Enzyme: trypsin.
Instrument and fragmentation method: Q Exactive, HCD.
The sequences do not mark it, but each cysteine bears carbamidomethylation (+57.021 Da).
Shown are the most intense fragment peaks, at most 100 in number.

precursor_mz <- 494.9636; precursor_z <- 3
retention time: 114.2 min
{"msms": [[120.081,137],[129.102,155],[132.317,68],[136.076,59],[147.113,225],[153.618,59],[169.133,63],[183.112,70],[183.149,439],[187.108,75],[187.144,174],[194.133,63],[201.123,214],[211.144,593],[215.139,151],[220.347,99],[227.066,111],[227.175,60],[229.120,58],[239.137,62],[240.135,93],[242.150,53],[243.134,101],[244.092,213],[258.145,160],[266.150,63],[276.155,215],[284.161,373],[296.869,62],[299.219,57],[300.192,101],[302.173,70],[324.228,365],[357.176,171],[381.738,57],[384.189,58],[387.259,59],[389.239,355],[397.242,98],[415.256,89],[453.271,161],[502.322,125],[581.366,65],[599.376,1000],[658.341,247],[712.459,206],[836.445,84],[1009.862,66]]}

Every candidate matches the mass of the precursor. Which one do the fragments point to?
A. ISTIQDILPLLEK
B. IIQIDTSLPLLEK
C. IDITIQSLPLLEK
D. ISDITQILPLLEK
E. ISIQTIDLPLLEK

Choice A (ISTIQDILPLLEK). Per candidate, the matched b and y ions number 11 for A, 8 for B, 8 for C, 9 for D and 8 for E.

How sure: high, 99%
Fragment ions: 147.11 -> y1, 276.16 -> y2, 389.24 -> y3, 502.32 -> y4, 599.38 -> y5, 300.19 -> y5++, 712.46 -> y6, 201.12 -> b2, 302.17 -> b3, 415.26 -> b4, 658.34 -> b6, 129.10 -> y1-H2O, 258.15 -> y2-H2O, 581.37 -> y5-H2O, 183.11 -> b2-H2O, 284.16 -> b3-H2O, 397.24 -> b4-H2O, 387.26 -> a4, 183.15 -> internal-LP-CO, 187.14 -> internal-TI-CO, 211.14 -> internal-LP, 215.14 -> internal-TI, 227.18 -> internal-IL, 229.12 -> internal-DI, 242.15 -> internal-IQ, 243.13 -> internal-LE, 244.09 -> internal-QD, 324.23 -> internal-ILP, 357.18 -> internal-IQD, 453.27 -> internal-PLLE